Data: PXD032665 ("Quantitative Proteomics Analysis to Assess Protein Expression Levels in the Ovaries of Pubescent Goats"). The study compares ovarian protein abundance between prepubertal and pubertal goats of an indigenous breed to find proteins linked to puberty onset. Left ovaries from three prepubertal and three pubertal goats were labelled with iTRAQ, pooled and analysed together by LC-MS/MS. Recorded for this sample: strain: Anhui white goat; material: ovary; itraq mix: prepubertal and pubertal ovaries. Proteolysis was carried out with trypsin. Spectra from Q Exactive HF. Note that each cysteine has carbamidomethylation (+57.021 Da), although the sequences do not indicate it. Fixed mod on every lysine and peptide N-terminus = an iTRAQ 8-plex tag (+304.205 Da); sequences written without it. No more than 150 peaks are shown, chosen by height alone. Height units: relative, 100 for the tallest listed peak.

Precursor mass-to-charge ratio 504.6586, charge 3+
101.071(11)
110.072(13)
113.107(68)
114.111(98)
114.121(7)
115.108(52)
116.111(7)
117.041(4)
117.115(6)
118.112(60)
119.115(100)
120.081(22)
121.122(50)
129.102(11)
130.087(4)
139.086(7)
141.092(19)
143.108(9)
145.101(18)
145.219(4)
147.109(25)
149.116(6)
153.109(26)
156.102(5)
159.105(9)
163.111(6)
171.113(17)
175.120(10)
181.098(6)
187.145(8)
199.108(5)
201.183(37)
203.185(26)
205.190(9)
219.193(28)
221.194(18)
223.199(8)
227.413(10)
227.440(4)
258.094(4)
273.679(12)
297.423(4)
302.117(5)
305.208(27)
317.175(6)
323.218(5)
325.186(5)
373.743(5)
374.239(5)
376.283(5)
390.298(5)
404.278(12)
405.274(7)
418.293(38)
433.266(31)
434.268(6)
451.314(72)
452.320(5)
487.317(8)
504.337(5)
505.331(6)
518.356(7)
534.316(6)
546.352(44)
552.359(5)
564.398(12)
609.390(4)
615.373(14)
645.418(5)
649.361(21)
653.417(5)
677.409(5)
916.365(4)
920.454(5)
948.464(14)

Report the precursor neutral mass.
The expression (m/z − 1.00728) × 3 evaluates to 1510.954 Da.

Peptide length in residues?
Residue count: 8.

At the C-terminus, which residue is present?
Lysine, K.

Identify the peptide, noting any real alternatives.
QLVTITTK - 99%

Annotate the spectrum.
- immonium Q, 101.071
- reporter ion, 113.107
- reporter ion, 114.111
- reporter ion, 114.121
- reporter ion, 115.108
- reporter ion, 116.111
- reporter ion, 117.115
- reporter ion, 118.112
- reporter ion, 119.115
- reporter ion, 121.122
- tag ion, 305.208
- a1, 405.274
- b1, 433.266
- b1 iso1, 434.268
- y1, 451.314
- y1 iso1, 452.320
- a2, 518.356
- b2, 546.352
- y2, 552.359
- b3, 645.418
- y3, 653.417

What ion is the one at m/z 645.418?
The peak at m/z 645.418 comes from b3, that is, the first 3 residues (QLV), charge 1+.